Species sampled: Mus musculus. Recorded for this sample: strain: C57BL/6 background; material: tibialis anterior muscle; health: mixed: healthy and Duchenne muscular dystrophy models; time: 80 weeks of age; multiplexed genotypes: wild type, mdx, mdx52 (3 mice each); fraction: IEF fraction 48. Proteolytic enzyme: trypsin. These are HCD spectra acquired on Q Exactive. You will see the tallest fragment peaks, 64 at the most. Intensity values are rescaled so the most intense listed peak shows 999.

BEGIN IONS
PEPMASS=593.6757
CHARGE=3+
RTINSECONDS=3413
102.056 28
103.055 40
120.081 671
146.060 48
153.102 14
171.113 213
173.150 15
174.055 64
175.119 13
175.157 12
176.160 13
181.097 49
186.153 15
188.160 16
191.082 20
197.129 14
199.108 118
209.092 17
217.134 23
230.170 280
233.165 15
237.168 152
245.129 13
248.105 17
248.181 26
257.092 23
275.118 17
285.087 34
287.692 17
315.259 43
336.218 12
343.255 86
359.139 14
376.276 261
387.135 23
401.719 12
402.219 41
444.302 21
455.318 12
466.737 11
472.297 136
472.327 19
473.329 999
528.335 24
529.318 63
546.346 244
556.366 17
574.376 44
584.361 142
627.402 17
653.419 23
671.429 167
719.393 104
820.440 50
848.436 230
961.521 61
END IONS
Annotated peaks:
ion	m/z
immonium E	102.056
immonium F	120.081
int. PT-CO	171.113
int. PT-H2O	181.097
int. PT	199.108
int. FP-CO	217.134
cleaved tag	230.170
y2++	237.168
int. FP	245.129
int. GW[Trp->Kynurenin]	248.105
y3++	287.692
a1	315.259
y4++	336.218
b1	343.255
y1	376.276
a2	444.302
y2-H2O	455.318
b2	472.297
y2	473.329
b3	529.318
y3-H2O	556.366
y3	574.376
y4-H2O	653.419
y4	671.429
b4	719.393
a5	820.440
b5	848.436
b6	961.521
Interpretation: [TMT6plex]-LEGW[Trp->Kynurenin]ELFPTPK[TMT6plex] (90%)
Chemical formula: C79[13C]8H133N15[15N]2O22 | Error: +1.8 ppm | Bonds covered: 10 of 10 | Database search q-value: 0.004 | Observed mass: 1778.005 Da | Order taken from the database: none